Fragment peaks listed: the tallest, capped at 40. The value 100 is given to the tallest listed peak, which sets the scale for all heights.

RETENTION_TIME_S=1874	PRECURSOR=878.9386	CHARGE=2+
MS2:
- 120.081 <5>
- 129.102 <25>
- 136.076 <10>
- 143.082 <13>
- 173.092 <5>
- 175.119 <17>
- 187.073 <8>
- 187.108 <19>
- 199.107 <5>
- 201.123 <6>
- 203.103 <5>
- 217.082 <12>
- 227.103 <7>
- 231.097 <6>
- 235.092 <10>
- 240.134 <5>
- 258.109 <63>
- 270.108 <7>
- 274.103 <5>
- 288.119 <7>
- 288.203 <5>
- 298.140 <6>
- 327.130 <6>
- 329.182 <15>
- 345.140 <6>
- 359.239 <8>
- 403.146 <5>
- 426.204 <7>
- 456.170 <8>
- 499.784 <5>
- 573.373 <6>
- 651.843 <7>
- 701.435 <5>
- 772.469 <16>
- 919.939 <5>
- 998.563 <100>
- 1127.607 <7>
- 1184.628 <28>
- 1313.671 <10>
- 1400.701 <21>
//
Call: AADVSEGEPEAQTLAIR - very strong
Modifications: none
Molecular formula: C73H121N21O29
Calculated monoisotopic mass: 1755.8639 Da
Precursor error: -0.7 ppm
Matched intensity: 72%
Backbone bonds with an ion: 13 of 16
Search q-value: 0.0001
Precursor neutral mass: 1755.863 Da
Specificity: one end was not made by the enzyme
Assigned peaks:
998.563 → y9
258.109 → b3
1184.628 → y11
1400.701 → y13
187.108 → int VS
175.119 → y1
772.469 → y7
143.082 → b2
217.082 → int SE
1313.671 → y12
187.073 → int AD
359.239 → y3
227.103 → int EP
1127.607 → y10
573.373 → y5
298.140 → int PEA
403.146 → int SEGE
499.784 → y9++
288.203 → y2
701.435 → y6
199.107 → int EP-CO
274.103 → int SEG

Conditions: Live conidia washed in ammonium bicarbonate, shaved with trypsin for 5 min, filtered and dried; secreted proteins purified by C4 SPE and digested. Nano-RSLC C18 reversed-phase, Q Exactive Plus/HF, positive mode, Top10 DDA with HCD. Sample conditions: organism: Alternaria alternata; material: resting conidia. Peptides were generated by digestion with trypsin.